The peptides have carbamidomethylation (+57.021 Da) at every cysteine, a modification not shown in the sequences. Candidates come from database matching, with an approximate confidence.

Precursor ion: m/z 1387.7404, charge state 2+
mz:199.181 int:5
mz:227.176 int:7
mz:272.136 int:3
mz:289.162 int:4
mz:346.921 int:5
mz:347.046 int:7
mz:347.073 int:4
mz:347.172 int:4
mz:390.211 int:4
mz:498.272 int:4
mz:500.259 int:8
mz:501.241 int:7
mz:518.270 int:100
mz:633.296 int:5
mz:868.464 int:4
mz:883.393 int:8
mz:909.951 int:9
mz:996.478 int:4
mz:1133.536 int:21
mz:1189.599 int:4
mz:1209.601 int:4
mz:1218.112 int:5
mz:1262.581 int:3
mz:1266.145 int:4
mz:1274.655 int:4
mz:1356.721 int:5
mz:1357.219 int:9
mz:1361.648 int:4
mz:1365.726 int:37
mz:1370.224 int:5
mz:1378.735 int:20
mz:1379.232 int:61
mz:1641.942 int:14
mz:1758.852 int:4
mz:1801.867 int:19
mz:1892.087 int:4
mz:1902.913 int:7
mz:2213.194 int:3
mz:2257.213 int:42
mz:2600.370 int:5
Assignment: LILGPFTLTPGFRVEHISYDQTNR
Confidence in the match: 99%
Calculated mass: 2773.4551 Da | Bonds covered: 14 of 23 | Protein: Putative Iron(III) dicitrate transport protein FecA (NITINOP_1884, A0A0S4KUJ1) | Location: 473-496 | Protein's organism: Candidatus Nitrospira | Stretches of unproven order: P5-T9, P10-R13, S18-Y19
Fragment ions:
- a2, 199.18
- b2, 227.18
- y2-NH3, 272.14
- y2, 289.16
- y3, 390.21
- y4-H2O, 500.26
- y4-NH3, 501.24
- y4, 518.27
- y5, 633.30
- y7, 883.39
- y15++, 909.95
- y8, 996.48
- y9, 1133.54
- y20++, 1189.60
- y21-NH3++, 1209.60
- y21++, 1218.11
- y10, 1262.58
- y22-NH3++, 1266.15
- y22++, 1274.66
- y11, 1361.65
- precursor-H2O++, 1378.74
- precursor-NH3++, 1379.23
- b15, 1641.94
- y15-NH3, 1801.87
- b17, 1892.09
- y16-NH3, 1902.91
- b20, 2257.21
- b23, 2600.37

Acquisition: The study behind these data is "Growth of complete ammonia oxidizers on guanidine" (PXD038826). Source species: Candidatus Nitrospira inopinata. Proteins were digested with trypsin. How were the spectra acquired? On Q Exactive HF, using HCD.